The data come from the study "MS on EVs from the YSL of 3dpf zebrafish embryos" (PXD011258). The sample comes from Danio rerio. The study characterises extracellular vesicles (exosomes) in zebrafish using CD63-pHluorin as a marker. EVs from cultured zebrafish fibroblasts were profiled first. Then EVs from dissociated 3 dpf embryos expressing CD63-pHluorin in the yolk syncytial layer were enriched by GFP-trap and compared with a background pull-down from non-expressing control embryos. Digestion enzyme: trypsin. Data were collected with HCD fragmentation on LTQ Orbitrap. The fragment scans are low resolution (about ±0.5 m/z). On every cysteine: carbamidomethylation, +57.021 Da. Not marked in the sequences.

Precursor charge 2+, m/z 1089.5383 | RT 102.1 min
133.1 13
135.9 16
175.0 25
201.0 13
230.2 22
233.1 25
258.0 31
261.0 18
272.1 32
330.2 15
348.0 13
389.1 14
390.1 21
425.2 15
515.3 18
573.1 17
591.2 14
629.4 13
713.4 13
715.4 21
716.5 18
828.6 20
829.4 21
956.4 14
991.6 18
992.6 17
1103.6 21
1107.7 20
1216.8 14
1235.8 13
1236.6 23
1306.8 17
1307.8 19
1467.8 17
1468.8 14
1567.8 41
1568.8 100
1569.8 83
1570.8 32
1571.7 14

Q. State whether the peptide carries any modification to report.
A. No, there is none to report.

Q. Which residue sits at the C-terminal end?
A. Arginine, R.

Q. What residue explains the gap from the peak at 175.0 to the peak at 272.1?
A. The separation is 97.1, consistent with proline (P) at residue mass 97.1.

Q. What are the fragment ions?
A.
  175.0 y1 +R
  272.1 y2 +P
  713.4 y6
  828.6 y7 +D
  956.4 y8 +Q
  1103.6 y9 +F
  1216.8 y10 +L
  261.0 b2 +LF
  390.1 b3 +E
  829.4 b7-H2O
  233.1 a2

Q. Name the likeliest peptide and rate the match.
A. LFEAEEQDLFQDIQSLPR
P(correct): 0.99

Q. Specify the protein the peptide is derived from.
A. EH domain-containing protein 1a isoform X1 (ehd1a, A0AC58H618), residues 268 to 285.

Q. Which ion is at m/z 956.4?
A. That's y8 at m/z 956.4, in other words the last 8 residues (QDIQSLPR), charge 1+.

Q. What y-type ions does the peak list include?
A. y1, y2, y6, y7, y8, y9 and y10.

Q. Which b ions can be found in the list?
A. b2 and b3.